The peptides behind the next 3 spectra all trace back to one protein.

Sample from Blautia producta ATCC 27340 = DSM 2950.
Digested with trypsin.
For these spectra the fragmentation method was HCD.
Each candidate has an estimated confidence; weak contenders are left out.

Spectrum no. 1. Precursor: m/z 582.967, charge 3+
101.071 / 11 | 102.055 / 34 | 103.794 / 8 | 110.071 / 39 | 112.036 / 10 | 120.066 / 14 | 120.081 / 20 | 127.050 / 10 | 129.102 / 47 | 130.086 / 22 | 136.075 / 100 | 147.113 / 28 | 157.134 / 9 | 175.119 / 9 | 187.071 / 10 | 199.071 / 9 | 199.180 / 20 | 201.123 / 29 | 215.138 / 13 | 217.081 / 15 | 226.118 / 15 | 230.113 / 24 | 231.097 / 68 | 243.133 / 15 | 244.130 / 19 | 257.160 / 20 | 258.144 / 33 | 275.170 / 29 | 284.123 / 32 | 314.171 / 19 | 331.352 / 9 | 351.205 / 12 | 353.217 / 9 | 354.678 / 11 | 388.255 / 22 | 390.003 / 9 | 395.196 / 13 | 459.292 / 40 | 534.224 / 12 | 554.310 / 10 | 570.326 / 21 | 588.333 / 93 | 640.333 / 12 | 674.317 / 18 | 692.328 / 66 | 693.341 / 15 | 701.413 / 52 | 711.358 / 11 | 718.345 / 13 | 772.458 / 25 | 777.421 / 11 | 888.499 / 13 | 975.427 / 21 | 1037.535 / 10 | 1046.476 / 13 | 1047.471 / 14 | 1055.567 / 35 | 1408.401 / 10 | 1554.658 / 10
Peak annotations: 147.113 (y1), 275.170 (y2), 388.255 (y3), 459.292 (y4), 588.333 (y5), 701.413 (y6), 772.458 (y7), 1055.567 (y10), 692.328 (b6), 395.196 (b7^2+), 975.427 (b9), 1046.476 (b10), 129.102 (y1-H2O), 130.086 (y1-NH3), 257.160 (y2-H2O), 258.144 (y2-NH3), 570.326 (y5-H2O), 674.317 (b6-H2O), 187.071 (internal-AD), 215.138 (internal-LE-CO), 243.133 (internal-LE), 244.130 (internal-DK), 284.123 (internal-PAD), 314.171 (internal-ALE), 101.071 (imm. Q), 102.055 (imm. E), 136.075 (imm. Y), 1047.471 (b10 M+1)
Peptide: DGYDKLPADALEAIQK
How sure: 0.99

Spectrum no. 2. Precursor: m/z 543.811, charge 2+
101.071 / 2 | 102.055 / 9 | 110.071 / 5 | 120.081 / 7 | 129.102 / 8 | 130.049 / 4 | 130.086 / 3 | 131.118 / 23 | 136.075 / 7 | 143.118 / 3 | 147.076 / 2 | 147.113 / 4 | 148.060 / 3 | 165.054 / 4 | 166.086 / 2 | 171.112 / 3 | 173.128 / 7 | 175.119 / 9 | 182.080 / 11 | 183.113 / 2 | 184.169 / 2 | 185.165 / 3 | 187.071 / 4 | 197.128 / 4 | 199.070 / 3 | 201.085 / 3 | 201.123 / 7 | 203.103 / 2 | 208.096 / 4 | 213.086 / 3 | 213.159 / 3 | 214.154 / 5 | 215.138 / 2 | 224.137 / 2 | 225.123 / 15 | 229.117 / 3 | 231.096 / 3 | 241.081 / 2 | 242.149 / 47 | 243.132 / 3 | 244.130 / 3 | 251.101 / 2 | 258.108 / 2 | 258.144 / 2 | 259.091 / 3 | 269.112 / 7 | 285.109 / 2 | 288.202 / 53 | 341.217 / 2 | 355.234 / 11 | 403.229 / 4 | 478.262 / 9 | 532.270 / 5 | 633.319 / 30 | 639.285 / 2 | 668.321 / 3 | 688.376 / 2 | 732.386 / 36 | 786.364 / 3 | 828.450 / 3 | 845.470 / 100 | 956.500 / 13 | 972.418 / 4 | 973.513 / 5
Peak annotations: 175.119 (y1), 288.202 (y2), 403.229 (y3), 532.270 (y4), 633.319 (y5), 732.386 (y6), 845.470 (y7), 242.149 (b2), 355.234 (b3), 828.450 (y7-NH3), 956.500 (y8-NH3), 478.262 (y8-H2O^2+), 224.137 (b2-H2O), 225.123 (b2-NH3), 214.154 (a2), 173.128 (internal-VT-CO), 183.113 (internal-VT-H2O), 185.165 (internal-LV-CO), 201.123 (internal-VT), 203.103 (internal-TE-CO), 213.086 (internal-TE-H2O), 213.159 (internal-LV), 229.117 (internal-DI), 231.096 (internal-TE), 341.217 (internal-QLV), 101.071 (imm. Q), 102.055 (imm. E)
Peptide: IQLVTEDIR
How sure: 0.99

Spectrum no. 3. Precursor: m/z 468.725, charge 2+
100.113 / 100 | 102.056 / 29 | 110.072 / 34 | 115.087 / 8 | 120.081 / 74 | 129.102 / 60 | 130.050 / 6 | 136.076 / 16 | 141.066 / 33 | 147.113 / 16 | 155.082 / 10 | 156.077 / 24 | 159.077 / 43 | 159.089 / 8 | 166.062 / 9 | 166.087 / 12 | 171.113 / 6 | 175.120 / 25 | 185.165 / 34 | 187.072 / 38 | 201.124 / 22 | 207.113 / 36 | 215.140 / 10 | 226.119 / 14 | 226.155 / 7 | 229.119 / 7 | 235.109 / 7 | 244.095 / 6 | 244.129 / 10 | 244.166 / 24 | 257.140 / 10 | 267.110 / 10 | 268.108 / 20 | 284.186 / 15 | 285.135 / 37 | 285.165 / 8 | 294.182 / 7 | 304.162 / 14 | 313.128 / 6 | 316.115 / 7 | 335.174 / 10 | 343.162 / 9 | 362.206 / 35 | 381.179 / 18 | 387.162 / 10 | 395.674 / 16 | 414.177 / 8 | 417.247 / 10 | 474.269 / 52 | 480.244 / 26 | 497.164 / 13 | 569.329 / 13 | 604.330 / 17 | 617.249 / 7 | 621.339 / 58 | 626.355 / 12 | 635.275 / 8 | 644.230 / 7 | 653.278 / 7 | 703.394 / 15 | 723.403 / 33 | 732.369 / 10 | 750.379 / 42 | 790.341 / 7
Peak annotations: 175.120 (y1), 304.162 (y2), 417.247 (y3), 474.269 (y4), 621.339 (y5), 750.379 (y6), 187.072 (b2), 316.115 (b3), 732.369 (y6-H2O), 159.077 (a2), 102.056 (imm. E), 120.081 (imm. F)
Peptide: GEEFGLER
How sure: 0.99

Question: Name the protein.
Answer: phosphoenolpyruvate carboxykinase (ATP) (GXM18_05225, A0ABX6J4J0).

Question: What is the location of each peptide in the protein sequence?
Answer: GEEFGLER (64-71), IQLVTEDIR (347-355), DGYDKLPADALEAIQK (542-557).

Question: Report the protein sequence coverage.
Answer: Of 563 residues, they cover 33 (6%).